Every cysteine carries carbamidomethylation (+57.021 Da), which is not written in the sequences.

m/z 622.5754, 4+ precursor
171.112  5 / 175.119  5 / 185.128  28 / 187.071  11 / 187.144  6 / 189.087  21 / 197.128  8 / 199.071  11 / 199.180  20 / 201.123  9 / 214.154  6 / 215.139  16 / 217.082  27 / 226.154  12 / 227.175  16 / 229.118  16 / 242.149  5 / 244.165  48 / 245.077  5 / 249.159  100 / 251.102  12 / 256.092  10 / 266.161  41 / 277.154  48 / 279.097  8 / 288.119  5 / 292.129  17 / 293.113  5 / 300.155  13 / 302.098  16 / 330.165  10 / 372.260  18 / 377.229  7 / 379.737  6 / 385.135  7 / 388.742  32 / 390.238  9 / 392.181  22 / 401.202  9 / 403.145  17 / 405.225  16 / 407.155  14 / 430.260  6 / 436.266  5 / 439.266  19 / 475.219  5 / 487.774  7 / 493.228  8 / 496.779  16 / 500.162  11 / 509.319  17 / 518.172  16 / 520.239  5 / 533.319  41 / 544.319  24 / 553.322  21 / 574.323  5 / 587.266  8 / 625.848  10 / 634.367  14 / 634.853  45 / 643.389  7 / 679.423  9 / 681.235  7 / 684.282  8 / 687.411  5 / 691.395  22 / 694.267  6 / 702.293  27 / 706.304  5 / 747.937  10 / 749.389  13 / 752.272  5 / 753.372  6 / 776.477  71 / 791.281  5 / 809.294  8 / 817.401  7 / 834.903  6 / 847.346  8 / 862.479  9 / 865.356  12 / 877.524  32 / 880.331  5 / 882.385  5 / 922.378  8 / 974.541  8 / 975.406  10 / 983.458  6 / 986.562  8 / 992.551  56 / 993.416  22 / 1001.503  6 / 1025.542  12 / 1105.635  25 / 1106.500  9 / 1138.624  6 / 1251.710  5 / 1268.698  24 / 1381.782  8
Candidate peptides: {"AIDTGEDYQIIYIDTPGIHKPK": 0.99}
PTMs: none; Chemical formula: C113H175N27O36; Bonds covered: 17 of 21; Protein match: GTPase Era (era, A3DEC0); Position in protein: 46-67; Taxon: Acetivibrio thermocellus; Order taken from the database: A1-I2, G5-E6, G17-I18, P21-K22
Peak annotations: internal GI (171.112); b2 (185.128); internal GE (187.071); internal DT-CO (189.087); internal DT-H2O (199.071); internal II-CO (199.180); internal ID-CO (201.123); internal QI-CO (214.154); internal DT (217.082); y2-H2O (226.154); internal II (227.175); internal ID (229.118); internal QI (242.149); y2 (244.165); internal ED (245.077); internal IY-CO (249.159); internal DY-CO (251.102); internal HK (266.161); internal IY (277.154); internal DY (279.097); internal TGE (288.119); internal YQ (292.129); b3 (300.155); internal GED (302.098); internal IDT (330.165); y3 (372.260); y7²⁺ (388.742); internal IIY (390.238); internal YID (392.181); b4 (401.202); internal DTGE (403.145); internal PGIH (405.225); internal DYQ (407.155); y8-H2O²⁺ (430.260); internal GIHK (436.266); y8²⁺ (439.266); y9-H2O²⁺ (487.774); internal YIDT (493.228); y9²⁺ (496.779); y4 (509.319); internal DYQI (520.239); internal PGIHK (533.319); y10-H2O²⁺ (544.319); y10²⁺ (553.322); b6 (587.266); y11-H2O²⁺ (625.848); y11²⁺ (634.853); y6 (679.423); b7-H2O (684.282); y12²⁺ (691.395); b7 (702.293); y13²⁺ (747.937); y7 (776.477); b8-H2O (847.346); b8 (865.356); y8 (877.524); y9-H2O (974.541); b9-H2O (975.406); y9 (992.551); b9 (993.416); y10 (1105.635); b10 (1106.500); y11 (1268.698); y12 (1381.782)

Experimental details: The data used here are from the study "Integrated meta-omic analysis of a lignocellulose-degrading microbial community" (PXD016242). Recorded for this sample: organism: SEM1b microbial consortium (Ruminiclostridium thermocellum, Coprothermobacter proteolyticus, Methanothermobacter thermautotrophicus and others); material: cells from culture; medium: spruce cellulose medium; time: 13 h. The protease used was trypsin. Recorded with HCD fragmentation (instrument: Q Exactive).